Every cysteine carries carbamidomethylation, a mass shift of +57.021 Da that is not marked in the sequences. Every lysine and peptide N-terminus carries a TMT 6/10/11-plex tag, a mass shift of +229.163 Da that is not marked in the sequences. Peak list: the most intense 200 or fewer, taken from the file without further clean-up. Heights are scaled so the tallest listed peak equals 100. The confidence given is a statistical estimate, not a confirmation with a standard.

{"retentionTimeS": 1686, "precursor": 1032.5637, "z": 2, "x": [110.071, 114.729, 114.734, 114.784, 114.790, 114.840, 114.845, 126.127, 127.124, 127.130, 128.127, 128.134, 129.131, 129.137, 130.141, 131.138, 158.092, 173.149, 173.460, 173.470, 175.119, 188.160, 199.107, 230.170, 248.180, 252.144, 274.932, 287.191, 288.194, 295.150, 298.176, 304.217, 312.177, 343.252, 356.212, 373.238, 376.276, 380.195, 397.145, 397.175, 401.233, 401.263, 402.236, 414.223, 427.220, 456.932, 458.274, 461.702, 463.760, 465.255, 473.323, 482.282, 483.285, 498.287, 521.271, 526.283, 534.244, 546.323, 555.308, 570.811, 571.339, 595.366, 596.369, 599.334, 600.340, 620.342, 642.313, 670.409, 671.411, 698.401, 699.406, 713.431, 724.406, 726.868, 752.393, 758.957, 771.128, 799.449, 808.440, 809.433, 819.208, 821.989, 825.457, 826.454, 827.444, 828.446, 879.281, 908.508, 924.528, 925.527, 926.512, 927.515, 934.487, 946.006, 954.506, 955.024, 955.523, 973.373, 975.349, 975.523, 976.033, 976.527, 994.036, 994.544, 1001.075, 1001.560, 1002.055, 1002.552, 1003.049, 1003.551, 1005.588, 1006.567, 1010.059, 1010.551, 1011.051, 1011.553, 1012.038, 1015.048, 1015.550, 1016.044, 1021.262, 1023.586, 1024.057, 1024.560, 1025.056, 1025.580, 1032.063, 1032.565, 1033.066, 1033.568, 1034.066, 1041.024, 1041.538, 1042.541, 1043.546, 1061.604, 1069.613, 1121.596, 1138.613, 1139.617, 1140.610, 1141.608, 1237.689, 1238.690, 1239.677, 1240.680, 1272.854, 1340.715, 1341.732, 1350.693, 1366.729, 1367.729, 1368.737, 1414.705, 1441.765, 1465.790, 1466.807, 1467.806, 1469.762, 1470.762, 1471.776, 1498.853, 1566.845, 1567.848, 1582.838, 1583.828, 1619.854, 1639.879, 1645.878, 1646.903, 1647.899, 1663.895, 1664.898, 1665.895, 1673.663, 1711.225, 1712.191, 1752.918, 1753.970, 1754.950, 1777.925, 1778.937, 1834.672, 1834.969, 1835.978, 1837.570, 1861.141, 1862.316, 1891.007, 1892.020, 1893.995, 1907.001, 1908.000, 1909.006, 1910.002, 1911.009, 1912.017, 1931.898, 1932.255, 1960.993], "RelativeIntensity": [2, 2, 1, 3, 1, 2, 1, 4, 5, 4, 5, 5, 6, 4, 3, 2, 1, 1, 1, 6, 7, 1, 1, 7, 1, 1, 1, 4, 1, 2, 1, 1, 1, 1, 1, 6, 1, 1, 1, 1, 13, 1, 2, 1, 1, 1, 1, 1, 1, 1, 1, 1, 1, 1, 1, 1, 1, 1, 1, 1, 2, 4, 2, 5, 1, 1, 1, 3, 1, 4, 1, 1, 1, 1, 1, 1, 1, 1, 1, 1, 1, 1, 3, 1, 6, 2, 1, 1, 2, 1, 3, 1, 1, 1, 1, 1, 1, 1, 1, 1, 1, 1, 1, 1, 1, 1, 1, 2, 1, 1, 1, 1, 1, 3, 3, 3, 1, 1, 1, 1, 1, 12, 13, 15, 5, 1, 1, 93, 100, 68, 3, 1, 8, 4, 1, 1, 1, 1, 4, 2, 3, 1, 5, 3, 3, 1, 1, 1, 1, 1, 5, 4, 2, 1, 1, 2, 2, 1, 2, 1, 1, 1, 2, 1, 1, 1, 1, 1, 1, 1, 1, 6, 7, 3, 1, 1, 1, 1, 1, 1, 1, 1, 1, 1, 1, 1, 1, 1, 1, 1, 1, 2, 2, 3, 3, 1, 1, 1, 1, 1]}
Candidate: GNPTVEVDVVTELGLHR (0.99)
Calculated monoisotopic mass: 2063.1214 Da
Precursor mass error: -4.1 ppm
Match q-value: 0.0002
Source protein: Enolase (CTHT_0067300, G0SGR6)
Residues: 16-32
Taxon: Chaetomium thermophilum
Measured neutral mass: 2063.113 Da
Residues the ladder does not order: none
Marked peaks: 110.071 -> imm H; 126.127 -> tag reporter; 127.124 -> tag reporter; 127.130 -> tag reporter; 128.127 -> tag reporter; 128.134 -> tag reporter; 129.131 -> tag reporter; 129.137 -> tag reporter; 130.141 -> tag reporter; 131.138 -> tag reporter; 158.092 -> y1-NH3; 175.119 -> y1; 199.107 -> internal-PT; 230.170 -> cleaved tag; 287.191 -> b1; 288.194 -> b1+i; 295.150 -> y2-NH3; 298.176 -> internal-PTV; 312.177 -> y2; 373.238 -> a2; 401.233 -> b2; 402.236 -> b2+i; 427.220 -> internal-PTVE; 465.255 -> y4-NH3; 482.282 -> y4; 483.285 -> y4+i; 498.287 -> b3; 526.283 -> internal-PTVEV; 571.339 -> a4; 595.366 -> y5; 596.369 -> y5+i; 599.334 -> b4; 600.340 -> b4+i; 670.409 -> a5; 671.411 -> a5+i; 698.401 -> b5; 699.406 -> b5+i; 724.406 -> y6; 799.449 -> a6; 809.433 -> b6-H2O; 825.457 -> y7; 826.454 -> y7+i; 827.444 -> b6; 828.446 -> b6+i; 908.508 -> b7-H2O; 924.528 -> y8; 925.527 -> y8+i; 926.512 -> b7; 927.515 -> b7+i; 1005.588 -> y9-H2O; 1006.567 -> y9-NH3; 1023.586 -> y9; 1024.057 -> prec-NH3^2; 1024.560 -> prec-NH3^2+i; 1025.056 -> prec-NH3^2+2i; 1032.565 -> prec^2; 1033.066 -> prec^2+i; 1033.568 -> prec^2+2i; 1034.066 -> prec^2+3i; 1041.538 -> b8; 1042.541 -> b8+i; 1043.546 -> b8+2i; 1121.596 -> y10-NH3; 1138.613 -> y10; 1139.617 -> y10+i; 1140.610 -> b9; 1141.608 -> b9+i; 1237.689 -> y11; 1238.690 -> y11+i; 1239.677 -> b10; 1240.680 -> b10+i; 1340.715 -> b11; 1366.729 -> y12; 1367.729 -> y12+i; 1368.737 -> y12+2i; 1441.765 -> a12; 1465.790 -> y13; 1469.762 -> b12; 1470.762 -> b12+i; 1471.776 -> b12+2i; 1566.845 -> y14; 1567.848 -> y14+i; 1582.838 -> b13; 1639.879 -> b14; 1645.878 -> y15-H2O; 1663.895 -> y15; 1664.898 -> y15+i; 1665.895 -> y15+2i; 1777.925 -> y16; 1778.937 -> y16+i

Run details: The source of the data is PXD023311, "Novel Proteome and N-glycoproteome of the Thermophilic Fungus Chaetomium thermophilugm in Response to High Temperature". The sample analysed here came from Thermochaetoides thermophila. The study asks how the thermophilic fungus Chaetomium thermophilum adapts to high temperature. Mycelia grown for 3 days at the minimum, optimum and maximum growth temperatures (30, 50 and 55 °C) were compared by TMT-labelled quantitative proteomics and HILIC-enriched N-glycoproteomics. Conditions of this sample: strain: CGMCC 3.17990; material: mycelium; medium: CCM medium; time: 3 days growth; temperature: 30, 50 and 55 °C mixed in one TMT set; fraction: 15. The digest was prepared with trypsin. The instrument was Q Exactive Plus, and the fragmentation method was HCD.